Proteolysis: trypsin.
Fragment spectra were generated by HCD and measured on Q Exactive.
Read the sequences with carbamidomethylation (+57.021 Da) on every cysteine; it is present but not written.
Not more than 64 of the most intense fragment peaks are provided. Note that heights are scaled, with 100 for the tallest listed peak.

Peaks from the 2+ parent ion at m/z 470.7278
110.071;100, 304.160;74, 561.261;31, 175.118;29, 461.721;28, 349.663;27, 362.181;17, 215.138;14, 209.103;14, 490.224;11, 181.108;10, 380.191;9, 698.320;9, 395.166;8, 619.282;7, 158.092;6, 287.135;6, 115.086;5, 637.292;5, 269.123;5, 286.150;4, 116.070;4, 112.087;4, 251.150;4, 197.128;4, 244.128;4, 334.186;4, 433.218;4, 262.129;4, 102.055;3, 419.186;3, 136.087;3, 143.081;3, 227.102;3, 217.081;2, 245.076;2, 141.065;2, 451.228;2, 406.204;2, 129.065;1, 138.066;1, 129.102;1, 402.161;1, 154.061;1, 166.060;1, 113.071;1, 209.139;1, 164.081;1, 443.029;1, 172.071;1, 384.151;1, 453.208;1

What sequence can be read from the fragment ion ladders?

Since the precursor at m/z 470.7278 has charge 2+, its neutral mass is 939.441 Da.

The y series goes from the C-terminus, and its starting value is water plus a proton (19.018):
y1 175.118: +156.100 = R
y2 304.160: +129.042 = E
y3 419.186: +115.026 = D
y4 490.224: +71.038 = A
y5 561.261: +71.037 = A
y6 698.320: +137.059 = H
From the end of the y ladder to the whole peptide (MH+): 242.13 = possibly E + L/I, or K + N (order not shown)

b ions: N-terminus first, starting mass one proton (1.007):
b? 380.191: +379.184 = a gap that this step does not resolve
b? 451.228: +71.037 = A
b? 637.292: +186.064 = possibly W, or A + D, or E + G (order not shown)
Remaining mass between the last b ion and MH+ - H2O: 285.15 = possibly E + R, or V + W (order not shown)

These singly charged ions give only part of the sequence: <gap 242.13>HAADER.

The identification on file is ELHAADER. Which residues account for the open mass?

EL accounts for the 242.13 gap (calc. 242.127).
The peptide's calculated mass is 939.441 Da.

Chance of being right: 99%
Assigned peaks:
  102.06 a1
  110.07 imm(H)
  112.09 imm(R-NH3)
  115.09 AA-CO internal
  143.08 AA internal
  158.09 y1-NH3
  175.12 y1
  181.11 HA-CO internal
  209.10 HA internal
  215.14 a2
  217.08 DE-CO internal
  245.08 DE internal
  251.15 LH internal
  286.15 y2-H2O
  287.14 y2-NH3
  304.16 y2
  349.66 y6++
  362.18 b3-H2O
  380.19 b3
  395.17 HAAD internal
  402.16 y3-NH3
  406.20 y7++
  419.19 y3
  433.22 b4-H2O
  451.23 b4
  461.72 precursor-H2O++
  490.22 y4
  561.26 y5
  619.28 b6-H2O
  637.29 b6
  698.32 y6